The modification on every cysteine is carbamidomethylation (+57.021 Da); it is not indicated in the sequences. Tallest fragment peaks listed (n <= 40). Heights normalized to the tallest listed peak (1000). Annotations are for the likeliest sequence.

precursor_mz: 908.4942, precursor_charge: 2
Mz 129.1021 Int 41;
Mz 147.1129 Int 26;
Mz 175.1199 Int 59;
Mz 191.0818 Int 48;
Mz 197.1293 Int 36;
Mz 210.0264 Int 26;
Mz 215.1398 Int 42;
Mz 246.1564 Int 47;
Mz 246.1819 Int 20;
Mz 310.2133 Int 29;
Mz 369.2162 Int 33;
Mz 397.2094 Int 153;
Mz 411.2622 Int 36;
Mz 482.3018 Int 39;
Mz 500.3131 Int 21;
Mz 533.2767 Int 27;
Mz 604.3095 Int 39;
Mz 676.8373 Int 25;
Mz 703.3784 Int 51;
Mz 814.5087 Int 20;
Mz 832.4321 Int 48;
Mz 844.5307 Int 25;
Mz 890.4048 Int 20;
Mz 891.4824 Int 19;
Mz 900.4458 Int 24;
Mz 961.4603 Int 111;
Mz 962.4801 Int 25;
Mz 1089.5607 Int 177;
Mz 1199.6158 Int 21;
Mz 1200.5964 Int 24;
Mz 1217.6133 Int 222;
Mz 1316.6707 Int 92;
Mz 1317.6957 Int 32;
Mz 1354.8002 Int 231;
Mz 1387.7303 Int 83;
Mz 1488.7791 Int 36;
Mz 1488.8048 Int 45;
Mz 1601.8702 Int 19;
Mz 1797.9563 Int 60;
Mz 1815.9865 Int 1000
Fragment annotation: y1 (175.12); b2-H2O (197.13); b2 (215.14); y2 (246.16); b3-H2O (310.21); b4-H2O (411.26); b5-H2O (482.30); b5 (500.31); y5 (533.28); y6 (604.31); y7 (703.38); y8 (832.43); y9 (961.46); y10 (1089.56); y11-H2O (1199.62); y11-NH3 (1200.60); y11 (1217.61); y12 (1316.67); y13 (1387.73); y14 (1488.78); y15 (1601.87); precursor (1815.99)
Plausible peptides:
#1 LTLTAVQKEEVAGTEAR, probability 0.99
Error: +0.0 ppm; Share of listed intensity explained: 72%; Bonds covered: 13 of 16; Source protein: Yqey-like protein (SRIMR7_17855, A0ABY3Z136); Residues: 29-45; Species: Streptomyces rimosus; Neutral mass: 1814.974 Da; Order taken from the database: L1-T2, G13-E15

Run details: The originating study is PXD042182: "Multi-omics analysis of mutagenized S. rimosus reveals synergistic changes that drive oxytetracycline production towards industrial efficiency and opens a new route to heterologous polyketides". Origin (species): Streptomyces rimosus subsp. rimosus. Conditions of this sample: material: cells. Digestion protease: trypsin. Acquisition instrument: Q Exactive HF. Fragment m/z values are singly charged equivalents where a charge could be assigned, and as recorded otherwise.